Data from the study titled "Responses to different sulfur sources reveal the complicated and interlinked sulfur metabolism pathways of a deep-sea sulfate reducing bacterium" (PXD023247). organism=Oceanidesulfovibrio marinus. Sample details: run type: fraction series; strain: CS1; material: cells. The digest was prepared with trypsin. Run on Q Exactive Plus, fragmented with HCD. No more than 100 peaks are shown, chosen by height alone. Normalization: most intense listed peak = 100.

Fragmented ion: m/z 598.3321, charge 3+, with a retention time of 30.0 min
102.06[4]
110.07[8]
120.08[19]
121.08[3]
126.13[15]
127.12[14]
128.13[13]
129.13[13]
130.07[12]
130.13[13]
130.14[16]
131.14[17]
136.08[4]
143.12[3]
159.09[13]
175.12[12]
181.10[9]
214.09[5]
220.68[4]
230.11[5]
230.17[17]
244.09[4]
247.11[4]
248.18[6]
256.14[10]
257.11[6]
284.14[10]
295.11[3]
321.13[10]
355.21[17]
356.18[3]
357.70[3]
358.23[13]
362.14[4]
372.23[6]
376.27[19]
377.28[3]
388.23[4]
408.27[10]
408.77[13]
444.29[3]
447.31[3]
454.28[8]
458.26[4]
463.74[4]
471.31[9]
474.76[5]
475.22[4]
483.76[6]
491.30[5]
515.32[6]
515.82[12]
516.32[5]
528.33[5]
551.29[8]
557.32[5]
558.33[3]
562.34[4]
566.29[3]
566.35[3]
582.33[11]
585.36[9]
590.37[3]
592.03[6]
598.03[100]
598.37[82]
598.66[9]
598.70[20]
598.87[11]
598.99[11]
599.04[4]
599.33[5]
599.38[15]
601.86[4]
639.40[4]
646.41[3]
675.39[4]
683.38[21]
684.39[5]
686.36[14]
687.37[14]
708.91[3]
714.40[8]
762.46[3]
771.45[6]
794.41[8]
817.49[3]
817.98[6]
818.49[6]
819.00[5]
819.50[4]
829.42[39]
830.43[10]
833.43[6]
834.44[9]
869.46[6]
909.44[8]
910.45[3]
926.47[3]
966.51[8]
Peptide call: K[TMT6plex]GIDGALDGSVYGVGR (90%)
Modifications: a TMT 6/10/11-plex tag on K1
Chemical formula: C75[13C]4H130N21[15N]O25
Monoisotopic mass: 1791.9682 Da
Error: +3.5 ppm
Share of listed intensity explained: 18%
Bonds covered: 6 of 15
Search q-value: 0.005
From protein: Na(+)/H(+) antiporter subunit D (DQK91_03440, A0A6P1ZK96)
Identified fragments: 175.12 -> y1, 388.23 -> y4, 551.29 -> y5, 794.41 -> y8, 909.44 -> y9, 771.45 -> b6, 136.08 -> Imm-Y, 230.17 -> intact tag, 126.13 -> tag reporter, 127.12 -> tag reporter, 128.13 -> tag reporter, 129.13 -> tag reporter, 130.13 -> tag reporter, 130.14 -> tag reporter, 131.14 -> tag reporter, 910.45 -> y9 isotope